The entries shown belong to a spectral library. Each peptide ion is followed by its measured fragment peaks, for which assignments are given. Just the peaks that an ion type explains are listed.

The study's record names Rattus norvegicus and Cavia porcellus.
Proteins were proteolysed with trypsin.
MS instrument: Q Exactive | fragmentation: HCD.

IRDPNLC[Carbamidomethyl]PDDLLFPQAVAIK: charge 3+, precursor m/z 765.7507
171.113 9 AV internal
212.104 11 PN internal
213.086 20 DP internal
226.119 42 PQ internal
242.150 11 AVA internal
253.167 13 b2-17
260.198 16 y2
297.157 55 PQA internal
325.187 12 PNL internal
328.115 75 PDD internal
331.235 12 y3
363.731 21 y7(2+)
368.193 11 b3-17
385.221 16 b3
396.228 36 PQAV internal
430.303 12 y4
441.199 17 PDDL internal
467.261 29 PQAVA internal
488.146 16 C[Carbamidomethyl]PDD internal
501.341 16 y5
580.347 17 PQAVAI internal
596.319 53 b5
681.408 37 a6
709.405 44 b6
726.454 100 y7
841.439 24 a7
869.433 56 b7
873.525 45 y8
948.467 13 b8-18
986.602 19 y9
1196.540 76 b10
1309.619 15 b11
Reliability: 99%

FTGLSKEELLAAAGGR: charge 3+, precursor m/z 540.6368
112.087 6 imm(R-17)
120.081 100 imm(F)
143.118 24 GL-28 internal
157.134 17 LA-28 internal
158.093 15 y1-17
171.113 13 GL internal
173.129 6 LS-28 internal
175.120 43 y1
185.129 12 LA internal
201.124 13 LS internal
215.140 12 EL-28 internal
216.135 7 SK internal
221.129 37 a2
231.114 7 b2-18
243.134 14 EL internal
249.124 11 b2
272.135 7 y3-17
288.136 8 b3-18
289.164 14 y3
360.201 25 y4
431.237 34 y5
502.275 47 y6
615.364 19 y7
728.442 6 y8
857.491 11 y9
892.450 9 b8
986.540 10 y10
Reliability: 99%

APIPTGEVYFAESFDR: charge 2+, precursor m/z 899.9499
136.076 32 imm(Y)
141.103 56 a2
158.093 7 y1-17
169.098 100 b2
171.113 24 PT-28 internal
175.120 60 y1
181.098 9 PT-18 internal
183.150 22 PI-28 internal
187.072 10 GE internal
199.108 25 PT internal
201.124 12 EV-28 internal
211.145 11 PI internal
217.082 9 ES internal
229.118 11 EV internal
264.171 10 b3-18
270.110 7 TGE-18 internal
282.182 11 b3
286.141 9 GEV internal
288.120 12 TGE internal
385.174 48 PTGE internal
484.243 17 PTGEV internal
524.250 30 y4
653.298 16 y5
724.329 34 y6
871.390 40 y7
1034.461 67 y8
1133.528 41 y9
1262.588 12 y10
1319.600 49 y11
1420.651 27 y12
1500.690 12 y13-17
1517.697 76 y13
Reliability: 99%

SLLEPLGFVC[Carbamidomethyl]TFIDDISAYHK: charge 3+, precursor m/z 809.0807
173.129 100 a2
183.113 6 b2-18
183.150 35 PL-28 internal
201.124 93 b2
205.097 9 GF internal
211.145 24 PL internal
215.139 22 LE-28 internal
229.119 10 ID internal
233.166 13 FI-28 internal
243.134 21 LE internal
261.160 8 FI internal
266.163 17 y2-18
268.167 29 PLG internal
284.172 24 y2
296.198 9 b3-18
301.130 10 YH internal
314.208 28 b3
318.183 7 LGF internal
415.234 26 PLGF internal
447.236 13 y3
514.306 13 PLGFV internal
518.277 14 y4
605.306 23 y5
718.397 16 y6
833.418 18 y7
948.442 34 y8
1061.536 21 y9
1208.592 15 y10
1309.653 14 y11
1452.673 8 y12-17
1469.668 18 y12
1568.750 7 y13
Reliability: 99%